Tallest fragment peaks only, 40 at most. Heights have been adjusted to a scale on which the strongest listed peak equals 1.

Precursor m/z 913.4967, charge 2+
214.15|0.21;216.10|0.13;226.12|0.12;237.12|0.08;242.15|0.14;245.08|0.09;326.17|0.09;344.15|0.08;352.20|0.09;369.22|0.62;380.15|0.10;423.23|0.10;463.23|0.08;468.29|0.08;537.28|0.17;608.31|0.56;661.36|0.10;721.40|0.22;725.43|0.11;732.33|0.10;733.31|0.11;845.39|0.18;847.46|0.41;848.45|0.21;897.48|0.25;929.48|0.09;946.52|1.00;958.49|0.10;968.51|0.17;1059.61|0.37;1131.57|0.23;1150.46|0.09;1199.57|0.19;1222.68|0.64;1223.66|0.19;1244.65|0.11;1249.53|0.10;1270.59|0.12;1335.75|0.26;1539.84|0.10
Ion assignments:
  344.15 b4
  661.36 y7
  847.46 y9
  946.52 y10
  1059.61 y11
  1222.68 y12
  1335.75 y13
  1539.84 y15
Proposed sequence: ASQGFIYLVSVTGVTGAR
Chance of being right: 90%
Next best: nothing close
Formula: C82H132N22O25
Monoisotopic mass: 1824.9734 Da
Precursor error: +3.0 ppm
Explained intensity: 36%
Bond coverage: 8 of 17
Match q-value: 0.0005
Protein match: Tryptophan synthase alpha chain (trpA, Q8KX32)
Neutral mass: 1824.979 Da
Residues whose order the peaks leave open: A1-Q3, S10-V11, T12-R18

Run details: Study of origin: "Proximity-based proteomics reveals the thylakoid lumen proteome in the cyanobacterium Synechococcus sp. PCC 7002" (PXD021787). Species in the dataset: Synechococcus sp. and Picosynechococcus sp. PCC 7002. Sample details: strain: PCC 7002; material: cells; medium: A+ medium, 37 °C, continuous light; treatment: biotin-phenol 2.5 mM 30 min then H2O2 10 mM 1 min (APEX2 labelling); extract: streptavidin enrichment of biotinylated proteins, on-bead trypsin digest. enzyme=trypsin. Recorded on Q Exactive HF-X. Fragment peaks have been charge-reduced to 1+ wherever their charge could be determined.